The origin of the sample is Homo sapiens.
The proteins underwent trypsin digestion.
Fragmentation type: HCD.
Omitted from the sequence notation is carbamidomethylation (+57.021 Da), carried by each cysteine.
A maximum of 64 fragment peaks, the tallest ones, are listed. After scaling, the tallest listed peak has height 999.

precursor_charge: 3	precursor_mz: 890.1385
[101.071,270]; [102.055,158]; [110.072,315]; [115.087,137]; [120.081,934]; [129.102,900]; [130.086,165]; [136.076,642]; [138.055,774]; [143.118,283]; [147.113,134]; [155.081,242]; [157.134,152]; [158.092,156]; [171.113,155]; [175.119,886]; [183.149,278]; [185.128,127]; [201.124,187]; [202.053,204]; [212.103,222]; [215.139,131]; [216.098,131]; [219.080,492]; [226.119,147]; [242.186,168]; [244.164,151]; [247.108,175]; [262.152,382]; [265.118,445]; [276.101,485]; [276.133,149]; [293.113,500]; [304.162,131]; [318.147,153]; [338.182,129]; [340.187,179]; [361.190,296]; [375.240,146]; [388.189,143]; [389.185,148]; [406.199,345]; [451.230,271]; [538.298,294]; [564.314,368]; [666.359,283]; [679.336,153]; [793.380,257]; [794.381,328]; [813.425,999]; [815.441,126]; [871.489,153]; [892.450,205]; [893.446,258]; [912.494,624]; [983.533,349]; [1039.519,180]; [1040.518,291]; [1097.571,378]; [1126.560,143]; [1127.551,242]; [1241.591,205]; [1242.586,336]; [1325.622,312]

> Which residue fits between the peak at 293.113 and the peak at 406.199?
Difference 113.086, in line with leucine or isoleucine (L/I) (residue mass 113.084).

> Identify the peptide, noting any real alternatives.
EYIIKLEPIETNQNAVFQYISR
Estimated confidence: 99%

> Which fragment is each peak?
- imm(Q), 101.071
- a1, 102.055
- imm(F), 120.081
- imm(Y), 136.076
- internal AV-CO, 143.118
- y1-NH3, 158.092
- internal AV, 171.113
- y1, 175.119
- internal IS, 201.124
- internal TN, 216.098
- internal IK, 242.186
- y2, 262.152
- a2, 265.118
- internal FQ, 276.133
- b2, 293.113
- internal LEP, 340.187
- y3, 375.240
- b3-H2O, 388.189
- b3, 406.199
- y4, 538.298
- y5, 666.359
- y6, 813.425
- b7-H2O, 871.489
- y7, 912.494
- y8, 983.533
- y9, 1097.571

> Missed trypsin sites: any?
1 altogether: after K5.